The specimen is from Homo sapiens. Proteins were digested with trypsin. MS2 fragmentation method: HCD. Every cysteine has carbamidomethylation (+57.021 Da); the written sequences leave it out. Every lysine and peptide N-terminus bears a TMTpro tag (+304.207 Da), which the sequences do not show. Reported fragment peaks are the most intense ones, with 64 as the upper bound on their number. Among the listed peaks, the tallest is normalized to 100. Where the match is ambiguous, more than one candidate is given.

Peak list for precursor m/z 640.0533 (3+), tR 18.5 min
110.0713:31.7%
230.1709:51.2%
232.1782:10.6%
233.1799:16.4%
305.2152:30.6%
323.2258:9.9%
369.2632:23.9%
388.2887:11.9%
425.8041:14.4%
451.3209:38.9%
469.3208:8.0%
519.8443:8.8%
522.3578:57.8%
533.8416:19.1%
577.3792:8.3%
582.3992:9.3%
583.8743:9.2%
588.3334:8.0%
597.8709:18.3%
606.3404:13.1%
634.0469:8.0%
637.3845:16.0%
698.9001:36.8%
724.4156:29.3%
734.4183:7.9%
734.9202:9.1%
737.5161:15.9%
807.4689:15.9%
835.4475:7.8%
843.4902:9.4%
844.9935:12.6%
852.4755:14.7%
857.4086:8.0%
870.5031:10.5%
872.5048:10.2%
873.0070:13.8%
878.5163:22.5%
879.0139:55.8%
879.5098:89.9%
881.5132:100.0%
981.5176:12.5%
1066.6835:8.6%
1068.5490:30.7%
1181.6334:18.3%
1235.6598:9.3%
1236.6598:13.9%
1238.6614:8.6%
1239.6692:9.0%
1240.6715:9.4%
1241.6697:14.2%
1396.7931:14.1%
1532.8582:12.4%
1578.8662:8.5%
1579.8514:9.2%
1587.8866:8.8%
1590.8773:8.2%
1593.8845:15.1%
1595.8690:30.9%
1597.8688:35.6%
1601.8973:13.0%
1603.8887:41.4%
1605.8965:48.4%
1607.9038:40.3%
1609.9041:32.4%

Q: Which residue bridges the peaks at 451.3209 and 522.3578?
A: A difference of 71.0369 is observed; it matches alanine (A), residue mass 71.0371.

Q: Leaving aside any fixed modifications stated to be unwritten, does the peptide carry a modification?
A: No, nothing to report.

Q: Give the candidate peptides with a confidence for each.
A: KISEQSDAK
Confidence in the match: 99%

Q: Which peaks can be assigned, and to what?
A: y1 451.3209, y2 522.3578, y3 637.3845, y4 724.4156, y5 852.4755, y6 981.5176, y7 1068.5490, y8 1181.6334, b1 737.5161, b1(2+) 369.2632, b2(2+) 425.8041, b3(2+) 469.3208, b4 1066.6835, b4(2+) 533.8416, b5(2+) 597.8709, b7 1396.7931, b7(2+) 698.9001, b8(2+) 734.4183, y5-NH3 835.4475, precursor-H2O(3+) 634.0469, tag ion 305.2152, b8(2+)+i 734.9202

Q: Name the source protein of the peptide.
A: ATP synthase F(1) complex subunit alpha, mitochondrial (ATP5F1A, P25705), residues 531 to 539.

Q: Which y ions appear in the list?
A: y1, y2, y3, y4, y5, y6, y7 and y8.

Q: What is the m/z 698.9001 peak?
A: The peak at m/z 698.9001 is assigned to b7(2+), which represents the first 7 residues (KISEQSD), charge 2+.